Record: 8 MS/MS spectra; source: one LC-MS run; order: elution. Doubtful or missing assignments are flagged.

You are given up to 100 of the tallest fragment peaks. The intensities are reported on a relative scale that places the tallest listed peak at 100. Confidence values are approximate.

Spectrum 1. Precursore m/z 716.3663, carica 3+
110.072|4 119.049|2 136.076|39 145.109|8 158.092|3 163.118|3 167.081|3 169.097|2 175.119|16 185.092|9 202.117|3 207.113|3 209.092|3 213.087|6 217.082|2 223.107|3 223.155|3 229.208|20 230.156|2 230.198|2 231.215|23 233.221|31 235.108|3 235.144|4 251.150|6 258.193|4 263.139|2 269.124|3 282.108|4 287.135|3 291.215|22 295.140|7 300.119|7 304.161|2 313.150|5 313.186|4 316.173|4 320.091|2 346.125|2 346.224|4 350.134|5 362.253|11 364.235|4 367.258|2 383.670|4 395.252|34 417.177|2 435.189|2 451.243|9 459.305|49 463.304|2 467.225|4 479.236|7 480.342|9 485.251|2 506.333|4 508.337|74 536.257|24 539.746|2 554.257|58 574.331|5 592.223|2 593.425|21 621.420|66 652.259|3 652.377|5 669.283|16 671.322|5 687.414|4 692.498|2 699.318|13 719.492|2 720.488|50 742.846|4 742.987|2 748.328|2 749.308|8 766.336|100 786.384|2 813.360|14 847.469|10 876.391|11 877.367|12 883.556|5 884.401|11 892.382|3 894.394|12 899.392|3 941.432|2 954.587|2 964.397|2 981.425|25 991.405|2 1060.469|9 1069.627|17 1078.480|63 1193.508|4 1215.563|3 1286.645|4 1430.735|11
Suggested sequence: (itraq4)-IHLIVYADPSQPDSYER
Conf.: 0.99
Lower-ranked matches: none
PTMs: an iTRAQ 4-plex tag on the N-terminus; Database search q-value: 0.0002; Residues whose order the peaks leave open: none
Fragment ions:
110.072  H immonium
136.076  Y immonium
145.109  whole tag
158.092  y1-NH3
167.081  internal-PS-H2O
175.119  y1
185.092  internal-PS
207.113  internal-YA-CO
213.087  internal-DP
223.155  internal-HL-CO
230.198  a1
235.108  internal-YA
235.144  internal-VY-CO
251.150  internal-HL
258.193  b1
263.139  internal-VY
282.108  internal-DPS-H2O
287.135  y2-NH3
295.140  internal-PSQ-H2O
300.119  internal-DPS
304.161  y2
313.150  internal-PSQ
350.134  internal-YAD
364.235  internal-HLI
367.258  a2
383.670  y6++
395.252  b2
463.304  internal-HLIV
467.225  y3
480.342  a3
508.337  b3
539.746  y9++
554.257  y4
592.223  internal-PDSYE
593.425  a4
621.420  b4
652.259  y5-NH3
669.283  y5
692.498  a5
720.488  b5
748.328  y6-H2O
749.308  y6-NH3
766.336  y6
876.391  y7-H2O
877.367  y7-NH3
883.556  b6
894.394  y7
954.587  b7
964.397  y8-NH3
981.425  y8
1060.469  y9-H2O
1078.480  y9
1193.508  y10
Likely also present: (itraq4)-GNYGYNAGSGEYGDM(ox)IGM(ox)GVLDPAK(itraq4) (4+), giving y1 291.215, b2 316.173, y2 362.253, y3 459.305, b3 479.236, b4 536.257, y4 574.331, y5 687.414, b5 699.318, b6 813.360, b7 884.401

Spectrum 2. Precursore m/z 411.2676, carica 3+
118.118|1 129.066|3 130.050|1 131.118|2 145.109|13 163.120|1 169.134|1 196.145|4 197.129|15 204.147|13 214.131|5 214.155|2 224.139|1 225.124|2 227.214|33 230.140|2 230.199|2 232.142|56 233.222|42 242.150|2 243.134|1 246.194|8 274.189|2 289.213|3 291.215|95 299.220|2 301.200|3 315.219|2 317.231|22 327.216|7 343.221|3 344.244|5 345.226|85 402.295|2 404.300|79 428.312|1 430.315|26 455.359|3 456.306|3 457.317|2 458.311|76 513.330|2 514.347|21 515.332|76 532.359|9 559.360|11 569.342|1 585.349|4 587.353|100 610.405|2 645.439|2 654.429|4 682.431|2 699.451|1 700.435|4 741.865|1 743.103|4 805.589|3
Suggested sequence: (itraq4)-SILEIQLK(itraq4)
Conf.: 0.99
Lower-ranked matches: none
PTMs: an iTRAQ 4-plex tag on the N-terminus and an iTRAQ 4-plex tag on K8; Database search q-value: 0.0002; Protein match: Small ribosomal subunit protein uS8 (rpsH, Q5F5U1); Residues whose order the peaks leave open: none
Fragment ions:
145.109  whole tag
204.147  a1
214.155  internal-IQ-CO
225.124  internal-LE-H2O
232.142  b1
242.150  internal-IQ
243.134  internal-LE
274.189  y1-NH3
291.215  y1
317.231  a2
327.216  b2-H2O
345.226  b2
404.300  y2
430.315  a3
458.311  b3
514.347  y3-H2O
515.332  y3-NH3
532.359  y3
559.360  a4
569.342  b4-H2O
587.353  b4
645.439  y4
682.431  b5-H2O
700.435  b5

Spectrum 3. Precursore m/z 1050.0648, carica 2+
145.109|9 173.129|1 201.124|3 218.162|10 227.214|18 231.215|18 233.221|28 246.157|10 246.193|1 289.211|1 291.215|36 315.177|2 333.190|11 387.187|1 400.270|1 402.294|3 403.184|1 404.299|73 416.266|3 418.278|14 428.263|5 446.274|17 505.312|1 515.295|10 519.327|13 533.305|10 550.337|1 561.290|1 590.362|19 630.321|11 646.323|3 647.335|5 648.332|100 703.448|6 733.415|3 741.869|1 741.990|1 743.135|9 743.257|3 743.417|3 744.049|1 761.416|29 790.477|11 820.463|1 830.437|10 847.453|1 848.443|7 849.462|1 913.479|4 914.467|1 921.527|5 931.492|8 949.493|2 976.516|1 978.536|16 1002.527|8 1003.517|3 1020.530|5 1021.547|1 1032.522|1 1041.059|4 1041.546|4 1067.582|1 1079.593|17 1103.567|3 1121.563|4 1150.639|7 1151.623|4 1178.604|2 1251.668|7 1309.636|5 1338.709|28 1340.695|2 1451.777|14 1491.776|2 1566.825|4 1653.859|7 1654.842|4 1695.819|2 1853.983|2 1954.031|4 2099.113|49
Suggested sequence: (itraq4)-TSLSDISTATGMSIADIK(itraq4)
Conf.: 0.99
Lower-ranked matches: none
PTMs: an iTRAQ 4-plex tag on the N-terminus and an iTRAQ 4-plex tag on K18; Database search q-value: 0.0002; Residues whose order the peaks leave open: none
Fragment ions:
145.109  whole tag
173.129  internal-SL-CO
201.124  internal-SL
218.162  a1
246.157  b1
291.215  y1
315.177  b2-H2O
333.190  b2
387.187  internal-SIAD
403.184  internal-SLSD
404.299  y2
418.278  a3
428.263  b3-H2O
446.274  b3
505.312  a4
515.295  b4-H2O
519.327  y3
533.305  b4
590.362  y4
630.321  b5-H2O
648.332  b5
703.448  y5
743.417  b6-H2O
761.416  b6
790.477  y6
830.437  b7-H2O
848.443  b7
921.527  y7
931.492  b8-H2O
949.493  b8
978.536  y8
1002.527  b9-H2O
1020.530  b9
1041.059  parent-H2O++
1041.546  parent-NH3++
1079.593  y9
1103.567  b10-H2O
1121.563  b10
1150.639  y10
1178.604  b11
1251.668  y11
1309.636  b12
1338.709  y12
1451.777  y13
1566.825  y14
1653.859  y15
1695.819  b16
1853.983  y17
2099.113  parent

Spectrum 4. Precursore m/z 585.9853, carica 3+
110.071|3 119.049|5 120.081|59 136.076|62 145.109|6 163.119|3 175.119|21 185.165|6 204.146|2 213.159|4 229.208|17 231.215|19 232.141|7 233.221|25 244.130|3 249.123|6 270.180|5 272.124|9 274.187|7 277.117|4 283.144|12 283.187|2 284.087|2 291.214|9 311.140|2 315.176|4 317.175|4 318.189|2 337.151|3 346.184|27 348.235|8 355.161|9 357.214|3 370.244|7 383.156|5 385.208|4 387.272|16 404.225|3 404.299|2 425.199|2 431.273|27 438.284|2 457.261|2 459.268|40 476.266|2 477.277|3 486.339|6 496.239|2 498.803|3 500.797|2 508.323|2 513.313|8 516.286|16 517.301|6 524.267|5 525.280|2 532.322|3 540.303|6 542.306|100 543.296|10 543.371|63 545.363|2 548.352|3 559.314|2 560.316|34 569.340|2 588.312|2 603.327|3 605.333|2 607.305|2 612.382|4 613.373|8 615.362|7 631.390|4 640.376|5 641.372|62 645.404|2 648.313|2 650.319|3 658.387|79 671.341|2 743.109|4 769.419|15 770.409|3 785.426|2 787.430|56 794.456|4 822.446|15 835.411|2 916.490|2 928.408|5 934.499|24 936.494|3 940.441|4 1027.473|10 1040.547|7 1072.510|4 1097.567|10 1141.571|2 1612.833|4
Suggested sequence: (itraq4)-M(ox)LAMLDEFPSLGK(itraq4)
Conf.: 0.75
Lower-ranked matches: (itraq4)-MLAM(ox)LDEFPSLGK(itraq4) (confidence 0.15)
Protein match: TraG (traG, D5K9J8)
Fragment ions for the leading candidate:
120.081  F immonium
145.109  whole tag
274.187  y1-NH3
291.214  y1
348.235  y2
476.266  b3
548.352  y4
607.305  b4
645.404  y5
835.411  b6

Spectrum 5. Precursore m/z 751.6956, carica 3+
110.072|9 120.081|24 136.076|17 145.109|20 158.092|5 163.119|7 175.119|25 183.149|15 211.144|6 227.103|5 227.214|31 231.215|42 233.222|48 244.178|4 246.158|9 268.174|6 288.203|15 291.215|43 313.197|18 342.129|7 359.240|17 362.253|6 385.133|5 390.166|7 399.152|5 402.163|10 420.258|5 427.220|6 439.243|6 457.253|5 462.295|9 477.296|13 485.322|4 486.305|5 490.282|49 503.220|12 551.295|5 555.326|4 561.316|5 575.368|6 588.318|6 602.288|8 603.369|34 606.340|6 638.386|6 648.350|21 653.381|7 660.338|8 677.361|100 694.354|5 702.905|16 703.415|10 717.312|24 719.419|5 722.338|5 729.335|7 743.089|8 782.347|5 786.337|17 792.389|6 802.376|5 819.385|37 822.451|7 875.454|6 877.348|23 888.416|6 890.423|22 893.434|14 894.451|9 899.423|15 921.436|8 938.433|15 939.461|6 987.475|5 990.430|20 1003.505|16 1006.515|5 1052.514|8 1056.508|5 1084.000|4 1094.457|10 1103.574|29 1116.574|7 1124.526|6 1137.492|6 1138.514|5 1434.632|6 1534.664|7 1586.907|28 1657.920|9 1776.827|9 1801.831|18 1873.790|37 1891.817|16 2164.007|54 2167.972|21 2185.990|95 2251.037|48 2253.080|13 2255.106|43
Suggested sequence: (itraq4)-DNEVDC(cam)IFLIAPTTTEDR
Conf.: 0.99
Lower-ranked matches: none
PTMs: an iTRAQ 4-plex tag on the N-terminus and carbamidomethylation on C6; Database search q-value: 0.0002; Protein match: Tryptophan synthase alpha chain (trpA, Q5F9Y6); Residues whose order the peaks leave open: D1-E3, T13-D17
Fragment ions:
120.081  F immonium
145.109  whole tag
158.092  y1-NH3
175.119  y1
402.163  y3-NH3
503.220  b3
602.288  b4
717.312  b5
722.338  y6
819.385  y7
877.348  b6
890.423  y8
990.430  b7
1003.505  y9
1116.574  y10
1137.492  b8
2253.080  parent

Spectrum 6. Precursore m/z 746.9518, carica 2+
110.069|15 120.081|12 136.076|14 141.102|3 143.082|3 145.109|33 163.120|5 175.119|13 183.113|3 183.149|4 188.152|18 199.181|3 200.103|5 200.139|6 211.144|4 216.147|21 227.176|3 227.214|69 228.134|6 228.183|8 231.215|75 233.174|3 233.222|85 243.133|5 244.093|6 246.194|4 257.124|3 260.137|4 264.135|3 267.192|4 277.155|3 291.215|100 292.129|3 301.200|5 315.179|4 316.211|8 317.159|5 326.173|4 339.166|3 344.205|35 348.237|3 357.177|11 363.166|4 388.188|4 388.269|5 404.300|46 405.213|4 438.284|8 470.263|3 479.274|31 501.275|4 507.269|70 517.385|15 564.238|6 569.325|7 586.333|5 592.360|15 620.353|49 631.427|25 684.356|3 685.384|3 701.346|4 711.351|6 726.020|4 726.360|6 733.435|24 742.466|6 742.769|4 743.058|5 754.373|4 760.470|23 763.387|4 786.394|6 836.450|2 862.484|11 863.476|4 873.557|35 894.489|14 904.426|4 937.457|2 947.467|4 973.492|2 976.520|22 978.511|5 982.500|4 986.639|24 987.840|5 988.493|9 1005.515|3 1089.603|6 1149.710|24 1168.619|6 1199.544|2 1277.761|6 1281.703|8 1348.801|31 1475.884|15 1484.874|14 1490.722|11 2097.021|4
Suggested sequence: (itraq4)-AQYLLENLLK(itraq4)
Conf.: 0.99
Lower-ranked matches: none
PTMs: an iTRAQ 4-plex tag on the N-terminus and an iTRAQ 4-plex tag on K10; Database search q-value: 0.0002; Residues whose order the peaks leave open: none
Fragment ions:
136.076  Y immonium
145.109  whole tag
188.152  a1
199.181  internal-LL-CO
200.139  internal-NL-CO
216.147  b1
227.176  internal-LL
228.134  internal-NL
243.133  internal-LE
244.093  internal-EN
264.135  internal-QY-CO
277.155  internal-YL
291.215  y1
292.129  internal-QY
316.211  a2
339.166  internal-LEN-H2O
344.205  b2
357.177  internal-LEN
404.300  y2
405.213  internal-QYL
470.263  internal-LLEN
479.274  a3
507.269  b3
517.385  y3
592.360  a4
620.353  b4
631.427  y4
733.435  b5
742.466  y5-H2O
760.470  y5
862.484  b6
873.557  y6
976.520  b7
986.639  y7
1089.603  b8
1149.710  y8
1277.761  y9

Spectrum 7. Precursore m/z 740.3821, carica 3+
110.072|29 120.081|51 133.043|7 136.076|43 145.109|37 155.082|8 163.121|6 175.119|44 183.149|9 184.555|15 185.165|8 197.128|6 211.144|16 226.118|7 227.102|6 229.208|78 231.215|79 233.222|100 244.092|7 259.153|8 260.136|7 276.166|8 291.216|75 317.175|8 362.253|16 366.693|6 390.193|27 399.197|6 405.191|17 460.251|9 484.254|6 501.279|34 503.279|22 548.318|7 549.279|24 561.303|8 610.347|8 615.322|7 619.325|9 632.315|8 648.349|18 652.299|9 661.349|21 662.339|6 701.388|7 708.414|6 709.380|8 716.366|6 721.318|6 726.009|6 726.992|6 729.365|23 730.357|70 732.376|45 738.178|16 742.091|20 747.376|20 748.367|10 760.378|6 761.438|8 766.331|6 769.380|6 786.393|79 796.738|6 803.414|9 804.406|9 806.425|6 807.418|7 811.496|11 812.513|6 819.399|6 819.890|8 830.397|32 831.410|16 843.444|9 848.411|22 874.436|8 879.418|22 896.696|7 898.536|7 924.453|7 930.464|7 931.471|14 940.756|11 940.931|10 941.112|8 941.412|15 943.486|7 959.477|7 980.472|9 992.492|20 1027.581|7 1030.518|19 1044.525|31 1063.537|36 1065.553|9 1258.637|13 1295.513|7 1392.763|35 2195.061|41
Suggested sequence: (itraq4)-DVTTGETLC(cam)AESAPIILER
Conf.: 0.90
Lower-ranked matches: none
PTMs: an iTRAQ 4-plex tag on the N-terminus and carbamidomethylation on C9; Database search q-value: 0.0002; Protein match: Elongation factor G (fusA, Q5F5S3); Residues whose order the peaks leave open: V2-T3, G5-E6, C9-A10, A13-E18
Fragment ions:
133.043  C(cam) immonium
145.109  whole tag
175.119  y1
260.136  b1
460.251  b3
561.303  b4
729.365  b6-H2O
747.376  b6
811.496  y7
830.397  b7-H2O
848.411  b7
898.536  y8
943.486  b8-H2O
1027.581  y9
1258.637  y11

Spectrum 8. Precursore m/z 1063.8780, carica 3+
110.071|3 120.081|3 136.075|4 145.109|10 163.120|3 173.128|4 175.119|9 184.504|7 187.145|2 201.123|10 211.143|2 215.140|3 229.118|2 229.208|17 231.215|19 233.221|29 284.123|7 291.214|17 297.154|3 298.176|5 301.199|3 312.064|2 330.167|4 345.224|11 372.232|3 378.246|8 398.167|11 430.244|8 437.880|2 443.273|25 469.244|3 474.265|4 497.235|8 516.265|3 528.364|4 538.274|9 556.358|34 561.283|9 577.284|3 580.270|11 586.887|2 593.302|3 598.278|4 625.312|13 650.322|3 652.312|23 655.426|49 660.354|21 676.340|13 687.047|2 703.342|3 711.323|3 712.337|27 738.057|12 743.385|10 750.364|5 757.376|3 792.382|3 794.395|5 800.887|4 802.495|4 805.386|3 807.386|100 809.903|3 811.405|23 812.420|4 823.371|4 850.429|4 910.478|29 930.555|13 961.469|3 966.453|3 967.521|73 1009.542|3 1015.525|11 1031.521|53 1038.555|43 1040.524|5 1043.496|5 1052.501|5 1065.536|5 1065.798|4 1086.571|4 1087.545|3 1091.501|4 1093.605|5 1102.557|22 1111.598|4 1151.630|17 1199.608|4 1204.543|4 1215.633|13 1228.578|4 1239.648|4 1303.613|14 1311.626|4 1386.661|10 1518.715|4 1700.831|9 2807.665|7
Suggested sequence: (itraq4)-LNALVFQYGIDDLDASAETVVVSSC(cam)SK(itraq4)
Conf.: 0.99
Lower-ranked matches: none
PTMs: an iTRAQ 4-plex tag on the N-terminus, carbamidomethylation on C25 and an iTRAQ 4-plex tag on K27; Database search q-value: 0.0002; Protein match: Pilus assembly protein PilW (NGO_0454, Q5F9E4); Residues whose order the peaks leave open: L1-N2, G9-L13, D14-A17, E18-T19
Fragment ions:
120.081  F immonium
136.075  Y immonium
145.109  whole tag
291.214  y1
330.167  internal-ETV
372.232  b2
378.246  y2
443.273  b3
528.364  a4
538.274  y3
556.358  b4
625.312  y4
655.426  b5
712.337  y5
792.382  y14++
794.395  y6-NH3
802.495  b6
811.405  y6
910.478  y7
930.555  b7
1009.542  y8
1093.605  b8
1239.648  y10

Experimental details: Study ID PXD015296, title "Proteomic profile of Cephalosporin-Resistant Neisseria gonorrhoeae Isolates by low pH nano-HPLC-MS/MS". The sample was taken from Neisseria gonorrhoeae. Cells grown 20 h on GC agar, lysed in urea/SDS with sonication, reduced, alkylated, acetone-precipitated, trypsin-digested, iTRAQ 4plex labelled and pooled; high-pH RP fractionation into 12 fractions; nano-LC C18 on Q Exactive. Sample conditions: material: cells; medium: GC agar; time: 20 h growth; extract: whole-cell lysate, tryptic peptides; itraq channels: reference strain ATCC 49226 (114) and three cephalosporin-resistant clinical isolates (115, 116, 117). Digestion: trypsin. Acquired on Q Exactive.